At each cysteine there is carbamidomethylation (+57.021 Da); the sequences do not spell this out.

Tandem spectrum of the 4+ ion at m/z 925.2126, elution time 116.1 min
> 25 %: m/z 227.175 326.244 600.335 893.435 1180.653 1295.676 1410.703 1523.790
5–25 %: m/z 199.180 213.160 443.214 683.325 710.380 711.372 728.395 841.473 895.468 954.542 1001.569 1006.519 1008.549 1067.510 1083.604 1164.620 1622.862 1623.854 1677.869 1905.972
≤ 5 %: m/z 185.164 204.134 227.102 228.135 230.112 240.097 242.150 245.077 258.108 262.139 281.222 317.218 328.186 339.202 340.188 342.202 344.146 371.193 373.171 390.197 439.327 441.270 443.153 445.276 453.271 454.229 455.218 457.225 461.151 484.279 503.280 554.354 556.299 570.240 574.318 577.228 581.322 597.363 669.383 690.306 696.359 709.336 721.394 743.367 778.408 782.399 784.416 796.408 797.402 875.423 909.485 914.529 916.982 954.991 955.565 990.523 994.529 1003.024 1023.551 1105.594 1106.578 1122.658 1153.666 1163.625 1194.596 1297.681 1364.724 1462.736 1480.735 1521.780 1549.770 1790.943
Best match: LLEQLNQPEAHLYQIDVQSDEEVIN[Deamidated]GFEQIGK
Posterior probability: 99%
PTMs: deamidation on N25
Chemical formula: C163H253N41O57
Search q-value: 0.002
Order taken from the database: E3-Q4, N6-Q14, Q18-E22, G31-K32
Annotated peaks:
- a2, 199.180
- y2, 204.134
- b2, 227.175
- y3, 317.218
- IDV internal, 328.186
- EVI internal, 342.202
- LEQ internal, 371.193
- y4, 445.276
- SDEE internal, 461.151
- b4, 484.279
- y5, 574.318
- b5, 597.363
- y6, 721.394
- y7, 778.408
- y8-18, 875.423
- y8, 893.435
- b17^2, 1003.024
- y9, 1006.519
- y10, 1105.594
- b14, 1677.869
- b15, 1790.943
- b16, 1905.972

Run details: The sample analysed here came from Staphylococcus aureus. The digest was prepared with trypsin. The measurements were made on Orbitrap Fusion Lumos.